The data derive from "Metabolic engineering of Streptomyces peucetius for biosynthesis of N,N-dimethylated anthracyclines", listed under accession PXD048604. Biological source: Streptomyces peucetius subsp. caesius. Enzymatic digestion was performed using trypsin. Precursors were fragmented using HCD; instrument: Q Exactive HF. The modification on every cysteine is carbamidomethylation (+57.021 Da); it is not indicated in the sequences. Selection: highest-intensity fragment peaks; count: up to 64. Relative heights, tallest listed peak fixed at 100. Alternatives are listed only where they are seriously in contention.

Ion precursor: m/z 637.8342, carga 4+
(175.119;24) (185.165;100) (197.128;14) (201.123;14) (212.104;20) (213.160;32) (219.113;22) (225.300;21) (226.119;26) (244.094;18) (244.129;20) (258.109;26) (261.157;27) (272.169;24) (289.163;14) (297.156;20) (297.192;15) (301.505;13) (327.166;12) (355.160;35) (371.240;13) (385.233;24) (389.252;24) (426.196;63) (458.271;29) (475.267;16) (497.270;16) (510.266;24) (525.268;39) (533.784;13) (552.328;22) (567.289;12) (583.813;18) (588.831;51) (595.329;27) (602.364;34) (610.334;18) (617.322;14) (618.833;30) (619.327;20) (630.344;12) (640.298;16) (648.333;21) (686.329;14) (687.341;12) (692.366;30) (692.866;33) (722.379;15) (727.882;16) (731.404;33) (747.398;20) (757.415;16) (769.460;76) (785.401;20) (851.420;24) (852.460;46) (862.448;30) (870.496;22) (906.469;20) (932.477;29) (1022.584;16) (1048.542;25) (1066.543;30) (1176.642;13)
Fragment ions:
185.165,a2
426.196,PAGEA internal
852.460,b9
525.268,y9-NH3++
355.160,PAGE internal
692.866,y12++ isotope
213.160,b2
692.366,y12++
1066.543,y9
618.833,y11++
261.157,y2
226.119,PAG internal
258.109,AGE internal
1048.542,y9-H2O
851.420,y7
389.252,y3
244.129,y2-NH3
727.882,y13++
722.379,y6
371.240,y3-H2O
533.784,y9++
First choice: VLPAGEAVDQNAFAVSKEFADKNK
Confidence in the match: 0.90
Alternatives: none
PTMs: none
Calculated monoisotopic mass: 2547.2969 Da
Mass error: +4.2 ppm
Explained intensity: 42%
Bonds covered: 10 of 23